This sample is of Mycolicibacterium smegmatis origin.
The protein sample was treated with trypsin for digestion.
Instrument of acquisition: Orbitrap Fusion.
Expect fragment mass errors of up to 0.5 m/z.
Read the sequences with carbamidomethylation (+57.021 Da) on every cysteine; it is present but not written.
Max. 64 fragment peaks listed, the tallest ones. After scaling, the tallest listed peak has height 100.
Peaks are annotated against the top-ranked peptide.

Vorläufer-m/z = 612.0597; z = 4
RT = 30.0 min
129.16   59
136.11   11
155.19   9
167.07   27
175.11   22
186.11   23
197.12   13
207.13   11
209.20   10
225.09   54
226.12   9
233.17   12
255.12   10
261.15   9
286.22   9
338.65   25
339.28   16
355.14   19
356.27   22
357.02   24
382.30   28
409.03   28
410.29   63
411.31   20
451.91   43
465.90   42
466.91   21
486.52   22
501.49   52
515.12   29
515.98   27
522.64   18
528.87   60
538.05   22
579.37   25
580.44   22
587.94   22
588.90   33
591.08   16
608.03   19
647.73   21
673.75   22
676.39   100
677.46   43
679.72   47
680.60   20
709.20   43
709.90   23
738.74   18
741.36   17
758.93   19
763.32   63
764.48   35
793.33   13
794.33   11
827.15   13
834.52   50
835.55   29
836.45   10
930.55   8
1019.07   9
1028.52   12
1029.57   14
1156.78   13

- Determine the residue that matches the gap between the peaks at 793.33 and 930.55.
  The difference is 137.22, which corresponds to histidine (H), residue mass 137.06.

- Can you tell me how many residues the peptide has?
  24 residues long.

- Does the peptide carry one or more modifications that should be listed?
  Negative.

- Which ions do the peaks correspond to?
  175.11: y1 +R, 579.37: y5, 676.39: y6 +P, 763.32: y7 +S, 834.52: y8 +A, 1028.52: y10 +GH, 1156.78: y11 +Q, 827.15: y15++, 186.11: b2 +GK, 410.29: b4 +SH, 793.33: b9, 930.55: b10 +H, 465.90: b10++, 1029.57: b11 +V, 588.90: b12++ +F, 255.12: b3-H2O, 382.30: y7++ or a4, 486.52: y9++ or b15-H2O+++, 515.12: y10++ or b11++, 679.72: y20+++ or b21+++, 709.20: y13++ or b14++, 136.11: Imm-Y, 411.31: b4 M+1, 677.46: y6 M+1, 764.48: y7 M+1, 835.55: y8 M+1

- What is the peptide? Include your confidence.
  1) GKSHPGGGDHVFIQGHASPGIYAR: very strong

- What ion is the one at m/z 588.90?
  At m/z 588.90: b12++, corresponding to the first 12 residues (GKSHPGGGDHVF), charge 2+.

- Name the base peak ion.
  m/z 676.39 is y6: the last 6 residues (PGIYAR), charge 1+.

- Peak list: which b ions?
  b2, b4, b9, b10, b11 and b12.